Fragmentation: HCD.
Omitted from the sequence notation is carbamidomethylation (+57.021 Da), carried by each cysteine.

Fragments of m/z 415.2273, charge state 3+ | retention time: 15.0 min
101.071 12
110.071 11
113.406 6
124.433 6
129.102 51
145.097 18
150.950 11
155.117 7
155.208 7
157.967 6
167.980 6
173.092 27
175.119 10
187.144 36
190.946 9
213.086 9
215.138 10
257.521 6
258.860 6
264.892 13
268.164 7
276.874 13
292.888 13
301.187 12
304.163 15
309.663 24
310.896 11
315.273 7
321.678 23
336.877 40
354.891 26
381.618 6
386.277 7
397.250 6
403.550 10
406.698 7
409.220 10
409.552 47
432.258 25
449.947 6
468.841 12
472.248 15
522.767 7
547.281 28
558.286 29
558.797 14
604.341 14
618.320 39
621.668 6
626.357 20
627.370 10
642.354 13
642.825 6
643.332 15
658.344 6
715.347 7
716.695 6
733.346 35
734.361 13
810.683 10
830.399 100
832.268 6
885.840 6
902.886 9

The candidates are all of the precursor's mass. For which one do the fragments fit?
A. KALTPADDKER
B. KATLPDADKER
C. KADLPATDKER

Option B. Matched b and y ions per candidate: 8 for A, 13 for B and 6 for C.

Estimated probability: 0.99
Peak annotations: 175.119 is y(1) | 304.163 is y(2) | 432.258 is y(3) | 547.281 is y(4) | 618.320 is y(5) | 309.663 is y(5)^2 | 733.346 is y(6) | 830.399 is y(7) | 472.248 is y(8)^2 | 522.767 is y(9)^2 | 558.286 is y(10)^2 | 301.187 is b(3) | 626.357 is b(6) | 406.698 is y(7)-H2O^2 | 409.220 is prec-H2O^3 | 409.552 is prec-NH3^3 | 145.097 is AT-CO internal | 173.092 is AT internal | 187.144 is TL-CO internal | 213.086 is PD internal | 215.138 is TL internal